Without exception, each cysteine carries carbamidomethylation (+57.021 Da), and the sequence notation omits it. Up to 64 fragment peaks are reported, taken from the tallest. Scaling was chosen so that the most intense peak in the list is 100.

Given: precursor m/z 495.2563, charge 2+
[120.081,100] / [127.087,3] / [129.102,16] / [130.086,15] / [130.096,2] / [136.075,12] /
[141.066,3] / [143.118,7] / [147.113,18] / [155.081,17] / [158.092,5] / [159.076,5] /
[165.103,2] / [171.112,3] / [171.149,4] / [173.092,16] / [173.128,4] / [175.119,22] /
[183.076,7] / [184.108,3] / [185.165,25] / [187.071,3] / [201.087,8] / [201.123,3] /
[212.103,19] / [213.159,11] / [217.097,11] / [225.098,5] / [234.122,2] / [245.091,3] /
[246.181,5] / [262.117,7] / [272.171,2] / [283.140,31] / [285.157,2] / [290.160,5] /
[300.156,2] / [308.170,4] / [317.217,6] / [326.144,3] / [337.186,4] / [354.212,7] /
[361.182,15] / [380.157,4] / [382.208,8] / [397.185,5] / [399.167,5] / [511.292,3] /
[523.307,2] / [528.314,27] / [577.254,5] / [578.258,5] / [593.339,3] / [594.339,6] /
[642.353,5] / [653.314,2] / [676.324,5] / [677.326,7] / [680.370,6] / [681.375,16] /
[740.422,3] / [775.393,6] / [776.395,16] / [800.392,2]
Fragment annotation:
- 120.081: immonium F
- 129.102: y1-H2O
- 130.086: y1-NH3
- 147.113: y1
- 173.092: a2
- 183.076: b2-H2O
- 201.087: b2
- 246.181: y2
- 283.140: int. PNA
- 285.157: int. NAV
- 317.217: y3
- 326.144: int. NPN
- 382.208: int. PNAV
- 397.185: int. NPNA
- 511.292: y5-NH3
- 528.314: y5
- 642.353: y6
Candidate sequences:
- EAFNPNAVK, very high, 99%
Calculated monoisotopic mass: 988.4978 Da
Matched intensity: 47%
Bond coverage: 6 of 8
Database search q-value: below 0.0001
Protein: 3-deoxy-manno-octulosonate cytidylyltransferase (kdsB, B4ET34)
Taxon: Proteus mirabilis
Measured neutral mass: 988.498 Da
Order taken from the database: E1-A2, P5-N6
Probable co-eluting peptide: VIVVTDGER (2+), giving y1 175.119, b2 213.159, y3 361.182, y5 577.254, y6 676.324, y7 775.393

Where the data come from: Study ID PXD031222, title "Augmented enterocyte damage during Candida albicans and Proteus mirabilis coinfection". Organisms in this study: Candida albicans and Proteus mirabilis HI4320. Conditions of this sample: strain: HI4320; medium: KBM cell culture medium; treatment: none (unconditioned medium); time: 5 h. Proteins were proteolysed with trypsin. MS/MS acquired on Q Exactive HF.